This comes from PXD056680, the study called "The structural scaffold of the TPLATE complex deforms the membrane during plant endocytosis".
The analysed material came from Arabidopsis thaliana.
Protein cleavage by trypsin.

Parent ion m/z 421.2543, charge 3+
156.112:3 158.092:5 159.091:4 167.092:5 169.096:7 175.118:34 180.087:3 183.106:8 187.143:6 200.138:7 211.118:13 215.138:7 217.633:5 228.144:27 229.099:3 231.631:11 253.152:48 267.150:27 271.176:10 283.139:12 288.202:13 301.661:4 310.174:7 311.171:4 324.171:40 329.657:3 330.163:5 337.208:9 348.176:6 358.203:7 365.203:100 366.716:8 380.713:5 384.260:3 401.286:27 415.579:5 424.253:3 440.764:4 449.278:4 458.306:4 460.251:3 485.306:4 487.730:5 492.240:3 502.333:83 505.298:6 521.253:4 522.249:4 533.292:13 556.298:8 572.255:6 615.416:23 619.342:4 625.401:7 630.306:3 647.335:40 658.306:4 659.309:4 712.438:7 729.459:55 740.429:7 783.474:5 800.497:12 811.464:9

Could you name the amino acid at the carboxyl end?
R = arginine.

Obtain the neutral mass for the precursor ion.
The neutral mass is 1260.741 Da, from (m/z − 1.00728) × 3.

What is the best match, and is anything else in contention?
ARHPANITLLR (confident, 99%)

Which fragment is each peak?
m/z 365.203: b(3)
m/z 502.333: y(4)
m/z 729.459: y(6)
m/z 647.335: b(6)
m/z 324.171: b(6)++
m/z 175.118: y(1)
m/z 267.150: b(5)++
m/z 401.286: y(3)
m/z 228.144: b(2)
m/z 615.416: y(5)
m/z 288.202: y(2)
m/z 533.292: b(5)
m/z 211.118: b(2)-NH3
m/z 800.497: y(7)
m/z 283.139: int PAN
m/z 231.631: b(4)++
m/z 271.176: y(2)-NH3
m/z 337.208: a(3)
m/z 183.106: b(3)++
m/z 169.096: int PA
m/z 215.138: int IT
m/z 712.438: y(6)-NH3
m/z 505.298: a(5)
m/z 348.176: b(3)-NH3
m/z 187.143: int IT-CO
m/z 415.579: parent-NH3+++
m/z 158.092: y(1)-NH3
m/z 380.713: b(7)++
m/z 783.474: y(7)-NH3
m/z 485.306: y(4)-NH3
m/z 449.278: y(8)++
m/z 619.342: a(6)
m/z 440.764: y(8)-NH3++
m/z 384.260: y(3)-NH3
m/z 630.306: b(6)-NH3

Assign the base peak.
Identity of m/z 365.203: b(3) - the first 3 residues (ARH), charge 1+.